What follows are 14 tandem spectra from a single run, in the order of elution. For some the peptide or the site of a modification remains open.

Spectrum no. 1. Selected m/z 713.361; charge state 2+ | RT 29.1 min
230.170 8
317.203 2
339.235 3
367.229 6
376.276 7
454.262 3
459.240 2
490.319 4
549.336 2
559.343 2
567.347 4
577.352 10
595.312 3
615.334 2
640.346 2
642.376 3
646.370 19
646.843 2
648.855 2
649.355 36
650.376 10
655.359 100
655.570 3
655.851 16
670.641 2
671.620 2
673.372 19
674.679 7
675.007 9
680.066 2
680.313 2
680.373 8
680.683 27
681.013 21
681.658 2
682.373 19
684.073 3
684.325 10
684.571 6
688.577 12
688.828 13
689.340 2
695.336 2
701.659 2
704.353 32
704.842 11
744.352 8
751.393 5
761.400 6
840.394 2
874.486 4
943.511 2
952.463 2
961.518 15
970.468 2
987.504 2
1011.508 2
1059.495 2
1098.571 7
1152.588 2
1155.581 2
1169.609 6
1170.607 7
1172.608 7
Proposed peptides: {"(+229.16)-HSLDS(+79.97)SNK(+229.16)": "fairly high", "(+229.16)-HSLDSS(+79.97)NK(+229.16)": "very low"}
Peak labels for the leading candidate:
704.353 p-H2O++
682.373 b4
646.370 y4-H3PO4
961.518 y7-H3PO4
704.842 p-NH3++
577.352 y3
230.170 cleaved tag
744.352 y4
376.276 y1
367.229 b1
761.400 y5-H3PO4
751.393 b5-H3PO4
490.319 y2
874.486 y6-H3PO4
567.347 b3
454.262 b2
339.235 a1
1059.495 y7
952.463 b7-H3PO4
559.343 y3-H2O
549.336 b3-H2O

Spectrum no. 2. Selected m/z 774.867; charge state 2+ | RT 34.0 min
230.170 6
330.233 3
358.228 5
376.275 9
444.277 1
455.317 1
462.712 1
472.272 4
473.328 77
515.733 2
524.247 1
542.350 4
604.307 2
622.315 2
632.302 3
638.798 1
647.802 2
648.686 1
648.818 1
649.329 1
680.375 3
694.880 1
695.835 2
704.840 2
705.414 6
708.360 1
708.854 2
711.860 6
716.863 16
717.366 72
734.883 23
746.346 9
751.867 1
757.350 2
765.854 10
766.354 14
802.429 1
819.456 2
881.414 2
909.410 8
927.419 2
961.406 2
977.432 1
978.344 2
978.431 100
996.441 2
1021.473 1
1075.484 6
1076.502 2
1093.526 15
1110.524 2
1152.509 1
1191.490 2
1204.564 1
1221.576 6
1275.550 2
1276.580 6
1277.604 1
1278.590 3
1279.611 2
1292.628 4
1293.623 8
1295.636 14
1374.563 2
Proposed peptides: {"(+229.16)-QNC(+57.02)NYS(+79.97)PK(+229.16)": "high"}
Peak labels:
978.431 b6-H3PO4
473.328 y2
1093.526 y7-H3PO4
766.354 p-NH3++
746.346 b4
376.275 y1
909.410 b5
1075.484 b7-H3PO4
705.414 y4-H3PO4
230.170 cleaved tag
358.228 b1
472.272 b2
542.350 y3-H3PO4
632.302 b3
330.233 a1
819.456 y5-H3PO4
604.307 a3
881.414 a5
622.315 y3-H2O
455.317 y2-H2O
444.277 a2

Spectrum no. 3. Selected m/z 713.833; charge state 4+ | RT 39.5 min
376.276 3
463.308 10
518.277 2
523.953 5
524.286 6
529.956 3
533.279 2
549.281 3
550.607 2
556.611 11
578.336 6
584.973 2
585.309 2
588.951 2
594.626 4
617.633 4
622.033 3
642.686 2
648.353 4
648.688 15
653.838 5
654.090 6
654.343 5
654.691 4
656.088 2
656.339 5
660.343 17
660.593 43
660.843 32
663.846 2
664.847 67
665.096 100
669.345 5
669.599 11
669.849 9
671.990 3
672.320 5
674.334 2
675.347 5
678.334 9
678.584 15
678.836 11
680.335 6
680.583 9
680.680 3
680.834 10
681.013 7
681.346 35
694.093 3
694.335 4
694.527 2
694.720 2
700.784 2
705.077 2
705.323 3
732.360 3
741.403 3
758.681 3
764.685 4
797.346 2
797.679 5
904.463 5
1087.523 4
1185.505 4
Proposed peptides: {"(+229.16)-SSEHTRTS(+79.97)K(+229.16)DNS(+79.97)YYDSK(+229.16)": "low", "(+229.16)-SSEHT(+79.97)RTSK(+229.16)DNS(+79.97)YYDSK(+229.16)": "very low", "(+229.16)-SSEHTRT(+79.97)SK(+229.16)DNS(+79.97)YYDSK(+229.16)": "very low"}
Peak labels for the leading candidate:
556.611 b10+++
463.308 y2
578.336 y3
904.463 y5
797.679 b15+++ isotope
594.626 b11+++
1087.523 y7-H3PO4
1185.505 y7
376.276 y1
741.403 y4
549.281 b8-H3PO4++
533.279 b3
797.346 b15+++

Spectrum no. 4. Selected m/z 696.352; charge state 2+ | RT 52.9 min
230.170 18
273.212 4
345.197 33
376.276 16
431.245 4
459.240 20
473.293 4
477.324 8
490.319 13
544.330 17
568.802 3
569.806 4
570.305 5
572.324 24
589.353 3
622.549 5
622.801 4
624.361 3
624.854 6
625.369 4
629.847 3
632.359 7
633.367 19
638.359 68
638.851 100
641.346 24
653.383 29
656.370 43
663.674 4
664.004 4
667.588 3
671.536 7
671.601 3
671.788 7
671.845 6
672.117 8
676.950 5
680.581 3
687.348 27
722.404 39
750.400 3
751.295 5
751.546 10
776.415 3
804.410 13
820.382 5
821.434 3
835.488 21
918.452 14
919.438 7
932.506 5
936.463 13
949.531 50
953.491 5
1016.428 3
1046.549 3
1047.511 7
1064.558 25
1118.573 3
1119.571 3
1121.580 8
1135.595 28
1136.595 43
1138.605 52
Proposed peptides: {"(+229.16)-DNIS(+79.97)YNK(+229.16)": "high"}
Peak labels:
949.531 y6-H3PO4
722.404 y4-H3PO4
345.197 b1
653.383 y3
687.348 p-H2O++
572.324 b3
641.346 b4-H3PO4
835.488 y5-H3PO4
459.240 b2
230.170 cleaved tag
544.330 a3
376.276 y1
918.452 b6-H3PO4
490.319 y2
804.410 b5-H3PO4
1047.511 y6
820.382 y4
431.245 a2
473.293 y2-NH3
1016.428 b6

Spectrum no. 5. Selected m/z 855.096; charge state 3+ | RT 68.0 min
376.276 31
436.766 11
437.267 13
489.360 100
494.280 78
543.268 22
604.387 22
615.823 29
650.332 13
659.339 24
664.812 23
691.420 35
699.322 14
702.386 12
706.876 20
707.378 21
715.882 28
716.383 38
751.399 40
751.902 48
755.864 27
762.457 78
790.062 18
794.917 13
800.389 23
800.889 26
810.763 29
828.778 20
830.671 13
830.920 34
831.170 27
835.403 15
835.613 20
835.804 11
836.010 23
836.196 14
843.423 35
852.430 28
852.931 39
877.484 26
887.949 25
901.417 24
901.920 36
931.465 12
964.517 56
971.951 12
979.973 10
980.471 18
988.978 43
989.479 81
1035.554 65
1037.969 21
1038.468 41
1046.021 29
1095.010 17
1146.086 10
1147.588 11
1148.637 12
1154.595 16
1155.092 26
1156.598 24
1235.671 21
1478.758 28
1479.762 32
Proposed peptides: {"(+229.16)-S(+79.97)EK(+229.16)SDNESIASDASDIK(+229.16)": "medium", "(+229.16)-SEK(+229.16)S(+79.97)DNESIASDASDIK(+229.16)": "very low"}
Peak labels for the leading candidate:
489.360 y2
989.479 b15-H3PO4++ isotope
494.280 b5-H3PO4++
762.457 y5
1035.554 y8
964.517 y7
751.902 b10-H3PO4++ isotope
988.978 b15-H3PO4++
1038.468 b15++ isotope
751.399 b10-H3PO4++
852.931 b12-H3PO4++ isotope
716.383 b9-H3PO4++ isotope
901.920 b12++ isotope
691.420 y4
1479.762 y12 isotope
376.276 y1
615.823 b7-H3PO4++
852.430 b12-H3PO4++
715.882 b9-H3PO4++
1478.758 y12
755.864 b9-H2O++
800.889 b10++ isotope
877.484 y6
887.949 b13-H3PO4++
659.339 b8-H3PO4++
901.417 b12++
800.389 b10++
664.812 b7++
543.268 b5++
604.387 y3
1235.671 y10
1037.969 b15++
699.322 b8-H2O++
794.917 b11-H3PO4++
1148.637 y9
931.465 b14-H3PO4++
436.766 b4-H3PO4++

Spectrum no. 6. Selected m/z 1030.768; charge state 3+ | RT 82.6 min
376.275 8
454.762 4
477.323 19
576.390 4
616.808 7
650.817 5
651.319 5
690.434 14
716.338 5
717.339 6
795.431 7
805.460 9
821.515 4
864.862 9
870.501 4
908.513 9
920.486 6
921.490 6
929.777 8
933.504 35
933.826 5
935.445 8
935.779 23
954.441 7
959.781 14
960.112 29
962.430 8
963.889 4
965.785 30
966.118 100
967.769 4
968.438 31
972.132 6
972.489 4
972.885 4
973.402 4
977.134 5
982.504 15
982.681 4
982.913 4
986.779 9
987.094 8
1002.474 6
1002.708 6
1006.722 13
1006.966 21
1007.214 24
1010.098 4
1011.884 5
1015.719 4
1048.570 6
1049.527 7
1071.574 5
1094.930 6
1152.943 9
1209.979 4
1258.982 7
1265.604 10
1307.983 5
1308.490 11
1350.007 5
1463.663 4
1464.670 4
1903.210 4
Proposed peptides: {"(+229.16)-SLNNHIYC(+57.02)S(+79.97)MS(+79.97)ESEEDDNVTK(+229.16)": "fairly high", "(+229.16)-SLNNHIYC(+57.02)S(+79.97)MSES(+79.97)EEDDNVTK(+229.16)": "very low"}
Peak labels for the leading candidate:
477.323 y2
690.434 y4
1265.604 y9
908.513 b6
805.460 y5
376.275 y1
1049.527 y7
795.431 b5
921.490 y6 isotope
920.486 y6
651.319 b9-H3PO4++ isotope
1071.574 b7
716.338 b10-H3PO4++
650.817 b9-H3PO4++
454.762 b6++
1464.670 y11-H3PO4 isotope
576.390 y3
1463.663 y11-H3PO4

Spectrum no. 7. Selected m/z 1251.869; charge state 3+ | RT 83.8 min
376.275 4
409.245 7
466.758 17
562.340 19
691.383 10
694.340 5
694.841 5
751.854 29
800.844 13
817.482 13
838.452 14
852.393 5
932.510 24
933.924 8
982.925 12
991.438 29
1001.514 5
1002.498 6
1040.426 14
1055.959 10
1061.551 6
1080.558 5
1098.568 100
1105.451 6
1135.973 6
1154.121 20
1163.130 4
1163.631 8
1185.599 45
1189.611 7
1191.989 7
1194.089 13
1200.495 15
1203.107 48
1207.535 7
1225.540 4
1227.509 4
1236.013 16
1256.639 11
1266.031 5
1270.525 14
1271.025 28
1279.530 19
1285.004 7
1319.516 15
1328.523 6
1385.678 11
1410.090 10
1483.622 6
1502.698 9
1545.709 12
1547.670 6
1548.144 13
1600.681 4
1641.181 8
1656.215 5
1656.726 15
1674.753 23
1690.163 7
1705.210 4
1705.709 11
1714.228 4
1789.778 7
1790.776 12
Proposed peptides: {"(+229.16)-DK(+229.16)DDEQS(+79.97)EDSNYDEC(+57.02)EASPYFEGEK(+229.16)": "high"}
Peak labels:
1098.568 y7
1185.599 y8
751.854 b9-H3PO4++
991.438 b13-H3PO4++
932.510 b4
1674.753 y12
1279.530 b18-H3PO4++
562.340 y3
466.758 b4++
1236.013 b17-H3PO4++
1200.495 b16-H3PO4++
1319.516 b18-H2O++
1656.726 y24-H3PO4++ isotope
838.452 y5
1040.426 b13++
817.482 b3
800.844 b9++
1545.709 y11
1790.776 y13 isotope
1256.639 y9
1705.709 y24++ isotope
1385.678 y10
691.383 y4
1055.959 b14-H3PO4++
1502.698 b9-H3PO4
933.924 b12-H3PO4++
1285.004 b17++
1789.778 y13
1189.611 b6
409.245 b3++
1061.551 b5
1328.523 b18++
1135.973 b15-H3PO4++
694.841 b8-H3PO4++ isotope
852.393 b11-H3PO4++
694.340 b8-H3PO4++
1001.514 y6
1656.215 y24-H3PO4++
1080.558 y7-H2O
376.275 y1
1600.681 b9
1705.210 y24++

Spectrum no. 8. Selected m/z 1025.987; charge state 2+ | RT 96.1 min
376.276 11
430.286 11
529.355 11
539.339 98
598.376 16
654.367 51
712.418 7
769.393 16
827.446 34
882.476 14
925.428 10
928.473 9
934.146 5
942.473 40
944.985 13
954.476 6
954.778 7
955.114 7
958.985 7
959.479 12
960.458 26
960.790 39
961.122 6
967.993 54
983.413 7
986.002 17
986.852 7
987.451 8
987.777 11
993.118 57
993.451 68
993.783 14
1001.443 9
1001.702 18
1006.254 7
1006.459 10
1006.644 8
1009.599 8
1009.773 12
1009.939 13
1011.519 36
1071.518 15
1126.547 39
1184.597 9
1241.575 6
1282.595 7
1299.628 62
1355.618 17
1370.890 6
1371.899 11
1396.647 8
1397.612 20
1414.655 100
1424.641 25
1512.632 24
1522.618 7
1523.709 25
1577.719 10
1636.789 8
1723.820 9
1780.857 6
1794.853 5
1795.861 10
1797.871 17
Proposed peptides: {"(+229.16)-SLVS(+79.97)NDDEIDDYK(+229.16)": "high"}
Peak labels:
1414.655 b11-H3PO4
539.339 y2
1299.628 b10-H3PO4
654.367 y3
942.473 b7-H3PO4
1126.547 y7
1011.519 y6
827.446 b6-H3PO4
1424.641 y10-H3PO4
1523.709 y11-H3PO4
1512.632 b11
1397.612 b10
1355.618 y9
769.393 y4
598.376 b4-H3PO4
1071.518 b8-H3PO4
882.476 y5
376.276 y1
430.286 b2
529.355 b3
925.428 b6
1577.719 b12-H3PO4
1184.597 b9-H3PO4
1636.789 y12-H3PO4
712.418 b5-H3PO4
1522.618 y10
1241.575 y8

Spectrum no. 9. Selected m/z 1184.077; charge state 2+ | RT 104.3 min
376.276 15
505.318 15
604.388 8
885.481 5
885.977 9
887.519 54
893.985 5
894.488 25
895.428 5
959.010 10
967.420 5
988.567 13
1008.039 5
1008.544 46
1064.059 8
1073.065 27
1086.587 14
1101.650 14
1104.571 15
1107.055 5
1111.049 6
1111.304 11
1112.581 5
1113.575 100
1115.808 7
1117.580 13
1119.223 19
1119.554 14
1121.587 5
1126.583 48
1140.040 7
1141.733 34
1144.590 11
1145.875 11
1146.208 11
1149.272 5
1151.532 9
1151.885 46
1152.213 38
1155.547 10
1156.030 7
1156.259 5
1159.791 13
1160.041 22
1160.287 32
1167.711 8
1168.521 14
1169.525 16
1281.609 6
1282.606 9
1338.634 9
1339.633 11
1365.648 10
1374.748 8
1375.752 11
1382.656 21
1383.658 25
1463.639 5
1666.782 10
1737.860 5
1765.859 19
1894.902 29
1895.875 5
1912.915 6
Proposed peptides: {"(+42.01)-T(+79.97)EVEQQRGSELTPWVEK(+229.16)": "high"}
Peak labels:
887.519 y5
1383.658 b12-H3PO4 isotope
1382.656 b12-H3PO4
1169.525 b10-H3PO4 isotope
505.318 y2
376.276 y1
1168.521 b10-H3PO4
1101.650 y7
988.567 y6
1375.752 y10 isotope
885.977 y13-NH3++ isotope
1282.606 b11-H3PO4 isotope
1064.059 y16-NH3++
1374.748 y10
604.388 y3
1281.609 b11-H3PO4
885.481 y13-NH3++
895.428 b7-H3PO4
893.985 y13++
1008.039 y15++

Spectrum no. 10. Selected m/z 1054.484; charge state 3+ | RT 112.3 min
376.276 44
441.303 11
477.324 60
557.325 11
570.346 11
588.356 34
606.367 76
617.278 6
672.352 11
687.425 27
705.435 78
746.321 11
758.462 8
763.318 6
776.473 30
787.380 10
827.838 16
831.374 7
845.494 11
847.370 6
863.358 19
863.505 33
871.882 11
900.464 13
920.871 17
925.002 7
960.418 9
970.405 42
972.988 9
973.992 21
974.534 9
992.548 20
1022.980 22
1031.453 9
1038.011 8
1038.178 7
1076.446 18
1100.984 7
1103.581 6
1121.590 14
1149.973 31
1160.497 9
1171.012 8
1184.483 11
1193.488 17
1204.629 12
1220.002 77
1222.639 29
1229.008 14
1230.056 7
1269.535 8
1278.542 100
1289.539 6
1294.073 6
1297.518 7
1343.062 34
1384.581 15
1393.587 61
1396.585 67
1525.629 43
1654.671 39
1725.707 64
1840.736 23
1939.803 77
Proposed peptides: {"(+229.16)-NNVDDLDS(+79.97)DVEEADVTEESAVETK(+229.16)": "high"}
Peak labels:
705.435 y4
1939.803 b15
606.367 y3
1396.585 b10
1725.707 b13
477.324 y2
376.276 y1
1525.629 b11
1654.671 b12
588.356 y3-H2O
863.505 y6
776.473 y5
1222.639 y9
687.425 y4-H2O
1840.736 b14
992.548 y7
1121.590 y8
900.464 b6
1204.629 y9-H2O
845.494 y6-H2O
557.325 b3
672.352 b4
787.380 b5
974.534 y7-H2O
758.462 y5-H2O
1297.518 b9
1103.581 y8-H2O

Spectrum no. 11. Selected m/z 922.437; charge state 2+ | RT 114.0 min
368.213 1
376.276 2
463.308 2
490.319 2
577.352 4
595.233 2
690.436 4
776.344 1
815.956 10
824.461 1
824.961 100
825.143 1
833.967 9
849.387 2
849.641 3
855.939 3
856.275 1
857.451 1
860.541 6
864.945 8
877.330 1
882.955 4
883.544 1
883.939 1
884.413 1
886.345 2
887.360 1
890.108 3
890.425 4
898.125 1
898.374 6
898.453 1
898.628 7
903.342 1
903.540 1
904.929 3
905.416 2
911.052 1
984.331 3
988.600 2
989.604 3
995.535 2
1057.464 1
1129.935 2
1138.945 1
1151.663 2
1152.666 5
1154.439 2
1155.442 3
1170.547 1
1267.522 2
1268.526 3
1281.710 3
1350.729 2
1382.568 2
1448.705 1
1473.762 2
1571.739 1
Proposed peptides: {"(+229.16)-S(+79.97)S(+79.97)EYQGLLNSK(+229.16)": "fairly high"}
Peak labels:
860.541 y6
690.436 y4
577.352 y3
984.331 b5
376.276 y1
463.308 y2
595.233 b3-H3PO4
1151.663 y8
1154.439 b7
988.600 y7
1267.522 b8
856.275 b4

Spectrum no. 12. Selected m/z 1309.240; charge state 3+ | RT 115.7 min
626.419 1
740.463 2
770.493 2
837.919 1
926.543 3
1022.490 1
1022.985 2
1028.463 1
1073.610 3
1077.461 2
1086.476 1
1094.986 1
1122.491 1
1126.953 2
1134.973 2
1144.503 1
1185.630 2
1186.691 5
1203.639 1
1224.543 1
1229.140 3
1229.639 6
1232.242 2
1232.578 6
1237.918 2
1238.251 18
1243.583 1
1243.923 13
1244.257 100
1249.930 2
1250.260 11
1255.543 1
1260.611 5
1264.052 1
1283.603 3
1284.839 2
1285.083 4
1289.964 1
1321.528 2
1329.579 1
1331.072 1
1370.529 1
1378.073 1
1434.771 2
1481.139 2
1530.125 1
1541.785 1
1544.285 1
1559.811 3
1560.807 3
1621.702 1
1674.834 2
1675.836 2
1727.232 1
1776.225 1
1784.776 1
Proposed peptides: {"(+229.16)-K(+229.16)NS(+79.97)GNEDEENEGQS(+79.97)DDEEDIFWNHLK(+229.16)": "fairly high"}
Peak labels:
1186.691 y7
1283.603 b7
1073.610 y6
1560.807 y10 isotope
1559.811 y10
926.543 y5
1675.836 y11 isotope
1321.528 b19-H3PO4++
770.493 b3-H3PO4
1674.834 y11
1185.630 b7-H3PO4
1077.461 b15-H3PO4++
1134.973 b16-H3PO4++
740.463 y4
1378.073 b20-H3PO4++
837.919 y11++
626.419 y3
1541.785 y10-H2O
1784.776 b11

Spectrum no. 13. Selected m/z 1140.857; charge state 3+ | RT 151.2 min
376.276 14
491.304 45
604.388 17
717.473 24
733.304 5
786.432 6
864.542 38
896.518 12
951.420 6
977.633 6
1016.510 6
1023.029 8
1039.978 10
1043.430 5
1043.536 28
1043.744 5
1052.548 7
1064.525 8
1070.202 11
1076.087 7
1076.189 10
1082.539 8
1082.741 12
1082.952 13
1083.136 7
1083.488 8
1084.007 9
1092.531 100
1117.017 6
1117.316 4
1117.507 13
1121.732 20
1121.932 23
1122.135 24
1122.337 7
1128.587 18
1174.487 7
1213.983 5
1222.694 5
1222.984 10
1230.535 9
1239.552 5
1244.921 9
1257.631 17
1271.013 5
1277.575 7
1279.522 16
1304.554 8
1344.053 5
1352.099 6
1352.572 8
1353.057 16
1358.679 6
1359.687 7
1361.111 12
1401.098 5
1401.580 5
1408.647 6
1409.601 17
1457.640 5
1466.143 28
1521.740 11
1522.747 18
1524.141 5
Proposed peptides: {"(+229.16)-NTNVQNDIETYS(+79.97)NTS(+79.97)EDEIFLIDK(+229.16)": "low", "(+229.16)-NTNVQNDIETYSNT(+79.97)S(+79.97)EDEIFLIDK(+229.16)": "very low", "(+229.16)-NTNVQNDIETYS(+79.97)NT(+79.97)SEDEIFLIDK(+229.16)": "very low"}
Peak labels for the leading candidate:
491.304 y2
864.542 y5
717.473 y4
1128.587 b8
1522.747 b11 isotope
1257.631 b9
604.388 y3
376.276 y1
1521.740 b11
1359.687 b10 isotope
786.432 b5
1358.679 b10
977.633 y6

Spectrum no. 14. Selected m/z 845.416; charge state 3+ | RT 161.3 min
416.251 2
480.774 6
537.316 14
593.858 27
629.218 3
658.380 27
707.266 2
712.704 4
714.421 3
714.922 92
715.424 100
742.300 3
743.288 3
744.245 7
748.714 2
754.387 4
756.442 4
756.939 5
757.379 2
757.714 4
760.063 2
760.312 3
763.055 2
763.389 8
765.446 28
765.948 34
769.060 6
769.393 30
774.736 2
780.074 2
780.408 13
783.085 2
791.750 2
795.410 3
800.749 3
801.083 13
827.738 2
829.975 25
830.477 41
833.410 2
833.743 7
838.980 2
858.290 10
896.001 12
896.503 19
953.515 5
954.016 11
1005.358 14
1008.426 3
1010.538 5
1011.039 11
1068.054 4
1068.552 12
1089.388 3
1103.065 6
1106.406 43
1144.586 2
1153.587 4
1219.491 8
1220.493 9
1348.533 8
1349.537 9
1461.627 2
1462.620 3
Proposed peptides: {"(+229.16)-EK(+229.16)DEIIEITFNDNDS(+79.97)TI": "medium", "(+229.16)-EK(+229.16)DEIIEITFNDNDST(+79.97)I": "very low"}
Peak labels for the leading candidate:
715.424 internal K(+229.16)DEI
714.922 b8++
1106.406 y9
830.477 b10-H2O++ isotope
765.948 b9++ isotope
765.446 b9++
658.380 b7++
593.858 b6++
829.975 b10-H2O++
896.503 b11++ isotope
537.316 b5++
1005.358 y8
896.001 b11++
954.016 b12++ isotope
1011.039 b13++ isotope
858.290 y7
1349.537 y11 isotope
1220.493 y10 isotope
1219.491 y10
1348.533 y11
744.245 y6
480.774 b4++
953.515 b12++
756.939 b9-NH3++
1010.538 b13++
1068.054 b14++
756.442 b9-H2O++
1089.388 y9-NH3
760.312 y7-H3PO4
1462.620 y12 isotope
629.218 y5
1008.426 y9-H3PO4
1461.627 y12
416.251 b3++
838.980 b10++

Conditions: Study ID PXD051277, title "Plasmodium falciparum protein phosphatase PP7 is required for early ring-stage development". The sample analysed here came from Plasmodium falciparum 3D7. Protease: trypsin. Setup: Orbitrap Eclipse, CID.